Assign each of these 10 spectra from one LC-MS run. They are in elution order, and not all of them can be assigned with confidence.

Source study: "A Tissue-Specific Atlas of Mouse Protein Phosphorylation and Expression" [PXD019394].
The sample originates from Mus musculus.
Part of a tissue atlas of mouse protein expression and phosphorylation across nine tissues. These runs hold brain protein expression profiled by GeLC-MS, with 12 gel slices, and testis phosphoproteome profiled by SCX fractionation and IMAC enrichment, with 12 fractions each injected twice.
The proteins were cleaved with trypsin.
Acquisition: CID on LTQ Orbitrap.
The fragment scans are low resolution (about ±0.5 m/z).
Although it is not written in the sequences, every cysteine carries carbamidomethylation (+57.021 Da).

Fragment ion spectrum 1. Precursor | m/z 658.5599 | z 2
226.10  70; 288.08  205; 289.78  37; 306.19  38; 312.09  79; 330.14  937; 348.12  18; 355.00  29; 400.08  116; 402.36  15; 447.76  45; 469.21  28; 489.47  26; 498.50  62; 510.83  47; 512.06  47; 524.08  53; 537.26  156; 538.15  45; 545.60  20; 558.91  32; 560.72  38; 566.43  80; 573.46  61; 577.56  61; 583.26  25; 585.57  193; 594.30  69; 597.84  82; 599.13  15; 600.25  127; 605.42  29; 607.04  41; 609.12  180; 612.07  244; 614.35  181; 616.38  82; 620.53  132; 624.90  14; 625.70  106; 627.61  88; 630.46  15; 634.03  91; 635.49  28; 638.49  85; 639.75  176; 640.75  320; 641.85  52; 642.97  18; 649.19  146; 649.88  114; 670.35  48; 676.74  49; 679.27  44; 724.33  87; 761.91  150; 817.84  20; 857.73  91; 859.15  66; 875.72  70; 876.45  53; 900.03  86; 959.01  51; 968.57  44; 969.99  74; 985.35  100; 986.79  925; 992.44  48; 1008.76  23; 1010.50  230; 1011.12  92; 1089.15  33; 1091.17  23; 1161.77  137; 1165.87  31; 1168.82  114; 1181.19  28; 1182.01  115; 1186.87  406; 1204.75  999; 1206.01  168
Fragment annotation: none made
Best match: none found

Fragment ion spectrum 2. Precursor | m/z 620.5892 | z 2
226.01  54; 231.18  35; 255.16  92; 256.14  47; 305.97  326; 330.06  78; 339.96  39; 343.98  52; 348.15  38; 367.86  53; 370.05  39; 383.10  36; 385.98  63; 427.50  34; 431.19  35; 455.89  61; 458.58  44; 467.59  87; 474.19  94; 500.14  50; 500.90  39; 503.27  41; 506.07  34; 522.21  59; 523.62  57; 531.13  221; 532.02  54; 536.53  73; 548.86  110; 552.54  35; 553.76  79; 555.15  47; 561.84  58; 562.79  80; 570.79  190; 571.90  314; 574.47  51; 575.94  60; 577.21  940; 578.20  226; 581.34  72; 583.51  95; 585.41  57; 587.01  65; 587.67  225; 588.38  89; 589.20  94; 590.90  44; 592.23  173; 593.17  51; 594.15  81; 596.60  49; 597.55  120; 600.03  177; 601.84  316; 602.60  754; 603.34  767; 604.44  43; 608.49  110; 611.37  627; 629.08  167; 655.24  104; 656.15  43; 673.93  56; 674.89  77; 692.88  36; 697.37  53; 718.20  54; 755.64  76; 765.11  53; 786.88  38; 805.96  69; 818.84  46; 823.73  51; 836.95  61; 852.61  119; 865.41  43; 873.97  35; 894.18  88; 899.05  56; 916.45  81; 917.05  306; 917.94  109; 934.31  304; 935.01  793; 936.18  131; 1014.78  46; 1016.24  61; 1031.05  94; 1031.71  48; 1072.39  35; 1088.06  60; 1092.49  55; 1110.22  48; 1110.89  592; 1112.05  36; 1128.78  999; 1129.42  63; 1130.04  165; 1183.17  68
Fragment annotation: none made
Best match: no reliable match

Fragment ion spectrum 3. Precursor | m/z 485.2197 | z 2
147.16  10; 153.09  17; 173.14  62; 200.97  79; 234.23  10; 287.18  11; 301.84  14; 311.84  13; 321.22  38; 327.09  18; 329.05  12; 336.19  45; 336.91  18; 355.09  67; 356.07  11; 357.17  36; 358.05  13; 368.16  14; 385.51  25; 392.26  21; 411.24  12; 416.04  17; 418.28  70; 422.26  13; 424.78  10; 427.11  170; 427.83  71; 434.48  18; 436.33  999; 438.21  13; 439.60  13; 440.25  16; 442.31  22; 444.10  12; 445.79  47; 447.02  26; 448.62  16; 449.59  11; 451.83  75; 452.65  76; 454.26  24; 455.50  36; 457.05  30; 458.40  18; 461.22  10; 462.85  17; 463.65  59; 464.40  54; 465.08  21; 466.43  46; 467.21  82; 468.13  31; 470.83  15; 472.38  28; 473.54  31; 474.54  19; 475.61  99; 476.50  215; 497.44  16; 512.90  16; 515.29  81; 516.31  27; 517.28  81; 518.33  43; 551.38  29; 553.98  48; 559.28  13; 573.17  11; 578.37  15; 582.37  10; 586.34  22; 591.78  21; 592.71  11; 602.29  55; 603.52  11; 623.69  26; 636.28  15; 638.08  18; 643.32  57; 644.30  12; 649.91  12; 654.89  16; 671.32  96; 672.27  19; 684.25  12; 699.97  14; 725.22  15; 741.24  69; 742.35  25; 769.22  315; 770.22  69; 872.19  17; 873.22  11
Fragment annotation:
| m/z | ion |
|---|---|
| 321.22 | y3 +SSK |
| 418.28 | y4 +P |
| 515.29 | y5 +P |
| 602.29 | y6 +S |
| 769.22 | y7 +S(ph) |
| 671.32 | y7-H3PO4 |
| 357.17 | b4-H3PO4 |
| 454.26 | b5-H3PO4 |
| 551.38 | b6-H3PO4 |
| 173.14 | a2 |
| 427.11 | a4 |
| 436.33 | p-H3PO4++ |
| 476.50 | p-H2O++ |
| 516.31 | y5 M+1 |
| 672.27 | y7-H3PO4 M+1 |
| 770.22 | y7 M+1 |
Best match: SLS(ph)SPPSSK [0.90]
Cleavages seen: 5 of 8

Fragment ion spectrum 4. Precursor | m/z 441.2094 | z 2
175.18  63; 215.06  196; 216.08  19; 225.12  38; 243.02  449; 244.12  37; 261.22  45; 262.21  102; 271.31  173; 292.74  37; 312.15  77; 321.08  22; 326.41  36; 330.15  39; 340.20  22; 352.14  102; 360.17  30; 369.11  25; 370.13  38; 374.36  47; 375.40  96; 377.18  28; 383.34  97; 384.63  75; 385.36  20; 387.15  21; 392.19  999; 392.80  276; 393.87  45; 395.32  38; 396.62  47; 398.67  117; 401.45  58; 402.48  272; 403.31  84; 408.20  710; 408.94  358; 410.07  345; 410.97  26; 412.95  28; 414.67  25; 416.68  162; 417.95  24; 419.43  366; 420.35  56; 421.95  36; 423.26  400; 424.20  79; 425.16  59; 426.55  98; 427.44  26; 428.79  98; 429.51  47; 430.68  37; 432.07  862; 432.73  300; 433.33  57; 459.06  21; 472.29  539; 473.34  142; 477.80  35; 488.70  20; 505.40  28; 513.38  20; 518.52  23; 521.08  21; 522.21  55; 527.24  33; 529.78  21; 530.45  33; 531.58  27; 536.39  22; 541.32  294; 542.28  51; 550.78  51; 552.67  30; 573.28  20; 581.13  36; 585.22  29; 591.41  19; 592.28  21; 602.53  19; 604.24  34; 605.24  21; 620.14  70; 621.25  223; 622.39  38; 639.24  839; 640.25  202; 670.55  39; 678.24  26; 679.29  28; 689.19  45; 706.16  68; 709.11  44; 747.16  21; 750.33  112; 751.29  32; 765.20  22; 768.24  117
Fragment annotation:
| m/z | ion |
|---|---|
| 262.21 | y2 +SR |
| 472.29 | y4 +PL |
| 639.24 | y5 +S(ph) |
| 768.24 | y6 +E |
| 243.02 | b2 +IE |
| 620.14 | b5 +S(ph)PL |
| 541.32 | y5-H3PO4 |
| 621.25 | y5-H2O |
| 271.31 | y5-H3PO4++ |
| 750.33 | y6-H2O |
| 225.12 | b2-H2O |
| 312.15 | b3-H3PO4 |
| 522.21 | b5-H3PO4 |
| 215.06 | a2 |
| 392.19 | p-H3PO4++ |
| 432.07 | p-H2O++ |
| 473.34 | y4 M+1 |
| 542.28 | y5-H3PO4 M+1 |
| 622.39 | y5-H2O M+1 |
| 640.25 | y5 M+1 |
Best match: IES(ph)PLSR [0.90]
Cleavages seen: 4 of 6

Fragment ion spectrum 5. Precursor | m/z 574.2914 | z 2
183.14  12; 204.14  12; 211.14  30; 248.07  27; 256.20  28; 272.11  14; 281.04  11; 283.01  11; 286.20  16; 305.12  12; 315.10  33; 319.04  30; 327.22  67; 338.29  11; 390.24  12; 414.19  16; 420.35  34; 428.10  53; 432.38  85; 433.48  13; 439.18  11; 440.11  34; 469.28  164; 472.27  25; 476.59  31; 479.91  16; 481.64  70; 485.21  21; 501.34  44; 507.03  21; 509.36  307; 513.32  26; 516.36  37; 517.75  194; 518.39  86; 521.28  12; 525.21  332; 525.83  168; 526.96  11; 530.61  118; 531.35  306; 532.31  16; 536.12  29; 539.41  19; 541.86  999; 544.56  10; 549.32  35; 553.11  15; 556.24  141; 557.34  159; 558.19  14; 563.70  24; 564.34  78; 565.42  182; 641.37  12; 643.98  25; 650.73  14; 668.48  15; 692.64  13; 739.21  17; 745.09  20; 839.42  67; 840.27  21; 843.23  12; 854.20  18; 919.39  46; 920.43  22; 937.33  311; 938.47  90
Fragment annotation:
| m/z | ion |
|---|---|
| 501.34 | y5 |
| 937.33 | y9 |
| 469.28 | y9++ |
| 517.75 | y10++ +P |
| 211.14 | b2 +LP |
| 641.37 | y7-H3PO4 |
| 839.42 | y9-H3PO4 |
| 919.39 | y9-H2O |
| 420.35 | y9-H3PO4++ |
| 549.32 | b6-H3PO4 |
| 525.21 | p-H3PO4++ |
| 565.42 | p-H2O++ |
| 938.47 | y9 M+1 |
Best match: LPPTAS(ph)PVSAK [0.95]
Cleavages seen: 3 of 10

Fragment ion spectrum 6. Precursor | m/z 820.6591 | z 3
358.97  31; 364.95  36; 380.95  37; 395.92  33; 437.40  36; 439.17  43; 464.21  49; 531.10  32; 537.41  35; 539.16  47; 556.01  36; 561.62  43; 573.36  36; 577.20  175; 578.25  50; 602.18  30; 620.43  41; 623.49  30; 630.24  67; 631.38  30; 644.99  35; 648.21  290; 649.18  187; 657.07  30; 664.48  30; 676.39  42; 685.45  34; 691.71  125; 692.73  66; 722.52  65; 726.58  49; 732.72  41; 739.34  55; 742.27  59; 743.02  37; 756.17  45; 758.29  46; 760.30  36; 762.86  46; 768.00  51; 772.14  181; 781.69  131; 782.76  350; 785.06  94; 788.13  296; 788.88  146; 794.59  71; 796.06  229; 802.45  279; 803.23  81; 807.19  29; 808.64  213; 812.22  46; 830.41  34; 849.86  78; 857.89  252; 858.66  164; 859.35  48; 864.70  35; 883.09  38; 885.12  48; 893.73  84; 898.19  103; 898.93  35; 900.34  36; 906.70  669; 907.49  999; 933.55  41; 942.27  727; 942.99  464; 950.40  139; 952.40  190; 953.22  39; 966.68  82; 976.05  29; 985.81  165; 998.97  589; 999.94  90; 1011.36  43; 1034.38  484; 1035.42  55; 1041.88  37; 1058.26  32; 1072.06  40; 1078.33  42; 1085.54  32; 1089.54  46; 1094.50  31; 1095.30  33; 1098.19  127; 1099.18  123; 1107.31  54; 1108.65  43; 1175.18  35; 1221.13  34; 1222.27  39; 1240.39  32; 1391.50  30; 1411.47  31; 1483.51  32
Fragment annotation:
| m/z | ion |
|---|---|
| 942.27 | y16++ |
| 998.97 | y17++ +L |
| 1034.38 | y18++ +A |
| 782.76 | y20+++ +DY |
| 464.21 | b5 |
| 577.20 | b6 +L |
| 648.21 | b7 +A |
| 802.45 | b9 +PG |
| 1041.88 | b19++ |
| 893.73 | y16-H3PO4++ |
| 985.81 | y18-H3PO4++ |
| 630.24 | b7-H2O |
| 691.71 | b14-H3PO4++ |
| 906.70 | y15++ or b17++ |
| 788.13 | p-H3PO4+++ |
| 578.25 | b6 M+1 |
| 631.38 | b7-H2O M+1 |
Best match: GGDYALAPGSQS(ph)S(ph)EMSLRDCKA [0.25] / GGDYALAPGS(ph)QS(ph)SEMSLRDCKA [0.20] / GGDYALAPGS(ph)QSS(ph)EMSLRDCKA [0.20] / GGDYALAPGSQS(ph)SEMS(ph)LRDCKA [0.15]

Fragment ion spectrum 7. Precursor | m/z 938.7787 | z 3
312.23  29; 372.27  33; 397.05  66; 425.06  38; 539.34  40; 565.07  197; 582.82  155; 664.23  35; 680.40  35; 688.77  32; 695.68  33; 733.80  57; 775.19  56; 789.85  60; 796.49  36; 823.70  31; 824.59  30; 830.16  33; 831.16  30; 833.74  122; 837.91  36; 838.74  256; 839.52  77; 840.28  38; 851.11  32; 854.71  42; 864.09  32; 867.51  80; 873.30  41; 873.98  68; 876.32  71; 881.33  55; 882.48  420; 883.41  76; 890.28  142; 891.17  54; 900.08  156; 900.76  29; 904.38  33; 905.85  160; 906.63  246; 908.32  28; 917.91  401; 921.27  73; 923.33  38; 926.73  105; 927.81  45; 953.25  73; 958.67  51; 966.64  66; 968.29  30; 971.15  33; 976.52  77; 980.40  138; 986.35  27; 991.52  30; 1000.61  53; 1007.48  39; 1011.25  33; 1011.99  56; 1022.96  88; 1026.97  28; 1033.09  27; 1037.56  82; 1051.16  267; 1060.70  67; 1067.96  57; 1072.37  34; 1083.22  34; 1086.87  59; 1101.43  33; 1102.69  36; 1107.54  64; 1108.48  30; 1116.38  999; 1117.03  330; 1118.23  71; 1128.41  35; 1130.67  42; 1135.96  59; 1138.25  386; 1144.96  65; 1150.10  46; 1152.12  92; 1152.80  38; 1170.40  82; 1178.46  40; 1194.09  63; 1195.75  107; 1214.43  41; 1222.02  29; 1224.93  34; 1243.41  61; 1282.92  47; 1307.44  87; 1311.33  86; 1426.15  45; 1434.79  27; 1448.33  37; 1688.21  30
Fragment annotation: none made
Best match: no reliable match

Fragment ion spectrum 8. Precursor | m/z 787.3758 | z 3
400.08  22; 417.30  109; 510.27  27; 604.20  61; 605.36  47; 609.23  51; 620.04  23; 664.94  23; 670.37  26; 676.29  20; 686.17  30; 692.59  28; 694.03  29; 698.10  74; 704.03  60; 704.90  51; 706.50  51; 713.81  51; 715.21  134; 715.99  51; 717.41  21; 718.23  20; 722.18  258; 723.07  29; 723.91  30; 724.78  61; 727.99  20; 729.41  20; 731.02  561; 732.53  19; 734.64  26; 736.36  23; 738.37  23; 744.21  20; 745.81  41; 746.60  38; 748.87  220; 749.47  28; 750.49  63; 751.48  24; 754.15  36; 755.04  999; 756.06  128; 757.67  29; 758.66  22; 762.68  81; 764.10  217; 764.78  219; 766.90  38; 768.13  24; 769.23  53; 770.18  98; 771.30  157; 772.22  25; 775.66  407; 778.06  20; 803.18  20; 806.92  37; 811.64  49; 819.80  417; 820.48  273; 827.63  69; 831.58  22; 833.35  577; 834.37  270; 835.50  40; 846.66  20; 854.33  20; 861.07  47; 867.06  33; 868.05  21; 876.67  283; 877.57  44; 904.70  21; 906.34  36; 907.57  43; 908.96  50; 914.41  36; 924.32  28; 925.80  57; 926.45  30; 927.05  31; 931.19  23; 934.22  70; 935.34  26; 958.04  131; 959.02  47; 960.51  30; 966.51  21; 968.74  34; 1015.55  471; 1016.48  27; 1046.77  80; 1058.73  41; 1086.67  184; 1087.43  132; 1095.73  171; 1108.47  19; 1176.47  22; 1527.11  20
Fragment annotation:
| m/z | ion |
|---|---|
| 510.27 | y4 |
| 736.36 | y6 +LL |
| 833.35 | y7 +P |
| 417.30 | y7++ |
| 771.30 | y13++ |
| 819.80 | y14++ +P |
| 876.67 | y15++ +L |
| 958.04 | y16++ +Y |
| 1015.55 | y17++ +D |
| 1095.73 | y18++ +C |
| 731.02 | y18+++ |
| 609.23 | b5 |
| 722.18 | b6 +L |
| 713.81 | b12++ |
| 764.78 | b13++ +T |
| 908.96 | y16-H3PO4++ |
| 966.51 | y17-H3PO4++ |
| 1046.77 | y18-H3PO4++ |
| 1086.67 | y18-H2O++ |
| 664.94 | b12-H3PO4++ |
| 715.21 | b13-H3PO4++ |
| 960.51 | b17-H3PO4++ |
| 1058.73 | b19-H3PO4++ |
| 755.04 | p-H3PO4+++ |
| 723.07 | b6 M+1 |
| 834.37 | y7 M+1 |
Best match: GICDYLPS(ph)PNKTTPLLS(ph)PVK [0.85]
Cleavages seen: 10 of 19

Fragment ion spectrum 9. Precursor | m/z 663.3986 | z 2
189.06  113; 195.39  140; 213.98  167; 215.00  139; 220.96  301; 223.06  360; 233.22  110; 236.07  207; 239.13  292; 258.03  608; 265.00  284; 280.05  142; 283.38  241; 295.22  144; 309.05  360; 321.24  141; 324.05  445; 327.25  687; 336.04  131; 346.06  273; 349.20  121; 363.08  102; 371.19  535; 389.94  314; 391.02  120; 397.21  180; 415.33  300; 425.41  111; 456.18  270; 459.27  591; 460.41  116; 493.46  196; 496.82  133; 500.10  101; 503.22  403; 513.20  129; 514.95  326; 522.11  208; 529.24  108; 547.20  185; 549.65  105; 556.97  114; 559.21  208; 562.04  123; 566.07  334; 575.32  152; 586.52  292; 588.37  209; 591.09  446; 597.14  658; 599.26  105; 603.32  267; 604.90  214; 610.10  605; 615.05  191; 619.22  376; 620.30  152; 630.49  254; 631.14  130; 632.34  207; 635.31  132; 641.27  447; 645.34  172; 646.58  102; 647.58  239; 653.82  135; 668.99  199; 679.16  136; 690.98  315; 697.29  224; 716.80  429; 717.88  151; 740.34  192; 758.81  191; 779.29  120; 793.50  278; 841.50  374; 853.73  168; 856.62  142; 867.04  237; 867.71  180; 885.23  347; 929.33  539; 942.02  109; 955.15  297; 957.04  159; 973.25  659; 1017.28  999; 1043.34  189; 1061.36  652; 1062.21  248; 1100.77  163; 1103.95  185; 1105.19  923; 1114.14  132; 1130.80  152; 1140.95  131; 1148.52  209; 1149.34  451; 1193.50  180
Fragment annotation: none made
Best match: no peptide assigned

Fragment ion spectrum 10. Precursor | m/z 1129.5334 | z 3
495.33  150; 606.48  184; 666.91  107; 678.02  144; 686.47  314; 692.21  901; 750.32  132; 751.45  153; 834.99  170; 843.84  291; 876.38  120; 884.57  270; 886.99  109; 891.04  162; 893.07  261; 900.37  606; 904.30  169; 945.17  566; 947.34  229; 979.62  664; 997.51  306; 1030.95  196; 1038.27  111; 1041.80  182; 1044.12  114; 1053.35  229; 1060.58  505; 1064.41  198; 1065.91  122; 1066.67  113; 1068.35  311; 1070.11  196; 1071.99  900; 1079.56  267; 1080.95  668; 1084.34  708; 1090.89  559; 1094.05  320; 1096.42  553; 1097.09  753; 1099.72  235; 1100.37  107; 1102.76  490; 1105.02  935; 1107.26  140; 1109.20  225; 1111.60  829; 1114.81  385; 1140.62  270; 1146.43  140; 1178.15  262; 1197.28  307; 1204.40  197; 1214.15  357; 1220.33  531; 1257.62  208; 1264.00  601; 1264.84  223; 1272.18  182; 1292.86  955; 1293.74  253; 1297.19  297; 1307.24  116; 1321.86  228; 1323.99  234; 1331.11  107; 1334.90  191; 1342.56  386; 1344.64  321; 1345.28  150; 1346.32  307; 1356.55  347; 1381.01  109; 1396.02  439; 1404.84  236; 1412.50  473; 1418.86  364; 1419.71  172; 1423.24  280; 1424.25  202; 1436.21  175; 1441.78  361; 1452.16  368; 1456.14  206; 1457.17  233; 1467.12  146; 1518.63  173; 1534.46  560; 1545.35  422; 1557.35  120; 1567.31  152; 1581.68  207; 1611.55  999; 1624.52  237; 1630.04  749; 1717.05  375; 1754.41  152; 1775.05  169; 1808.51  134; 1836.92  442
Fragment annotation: none made
Best match: none found